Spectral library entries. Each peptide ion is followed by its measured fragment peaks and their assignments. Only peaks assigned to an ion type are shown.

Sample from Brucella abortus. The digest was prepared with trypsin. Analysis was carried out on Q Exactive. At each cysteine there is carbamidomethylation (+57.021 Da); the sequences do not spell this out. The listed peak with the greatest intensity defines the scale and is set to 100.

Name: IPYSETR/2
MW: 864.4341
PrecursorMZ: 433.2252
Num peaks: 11
136.076 16 imm Y
158.093 10 y1-NH3
175.119 41 y1
233.129 45 internal PY-CO
261.124 15 internal PY
276.167 34 y2
376.683 64 y6²⁺
424.712 9 precursor-NH3²⁺
492.243 69 y4
655.307 100 y5
752.360 80 y6
Estimated confidence: near certain

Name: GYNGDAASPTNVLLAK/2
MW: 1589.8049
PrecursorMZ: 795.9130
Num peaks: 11
129.102 10 y1-H2O
147.113 10 y1
193.098 51 a2
218.150 13 y2
221.092 13 b2
287.097 10 internal NGD
855.528 100 y8
942.566 83 y9
1013.603 89 y10
1199.650 11 y12
1260.582 12 b13
Estimated confidence: near certain

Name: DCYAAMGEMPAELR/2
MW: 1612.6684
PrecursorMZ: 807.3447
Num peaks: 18
136.074 45 imm Y
248.070 10 a2
276.065 56 b2
288.203 25 y2
395.138 9 internal CYA
439.130 32 b3
510.166 22 b4
553.206 4 a5
568.309 9 y5-NH3
581.204 12 b5
585.335 46 y5
716.379 39 y6
845.416 13 y7
902.442 100 y8
1033.483 66 y9
1104.521 68 y10
1175.562 39 y11
1338.619 15 y12
Estimated confidence: near certain

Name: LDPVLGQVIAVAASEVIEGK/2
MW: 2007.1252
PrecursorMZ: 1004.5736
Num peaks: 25
169.134 64 internal PV-CO
197.129 61 internal PV
204.136 14 y2
310.213 53 internal PVL
312.157 16 internal DPV
326.172 15 b3
333.177 12 y3
397.245 17 a4
425.239 39 b4
446.263 36 y4
495.295 15 internal PVLGQ
538.325 33 b5
594.364 34 internal PVLGQV
674.374 10 y6
723.402 33 b7
822.472 49 b8
832.432 34 y8
903.473 58 y9
1002.539 44 y10
1073.579 79 y11
1186.679 100 y12
1285.733 40 y13
1413.805 11 y14
1470.827 90 y15
1583.884 29 y16
Estimated confidence: near certain

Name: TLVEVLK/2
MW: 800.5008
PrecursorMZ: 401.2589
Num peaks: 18
129.103 7 y1-H2O
130.087 5 y1-NH3
147.113 13 y1
187.145 100 a2
201.123 5 internal VE-CO
213.160 4 internal LV
215.139 14 b2
229.119 26 internal VE
242.187 3 y2-H2O
260.198 18 y2
328.187 23 internal VEV
342.204 4 internal LVE
359.266 11 y3
441.273 4 internal LVEV
470.300 4 y4-H2O
488.310 12 y4
587.378 50 y5
700.461 7 y6
Estimated confidence: near certain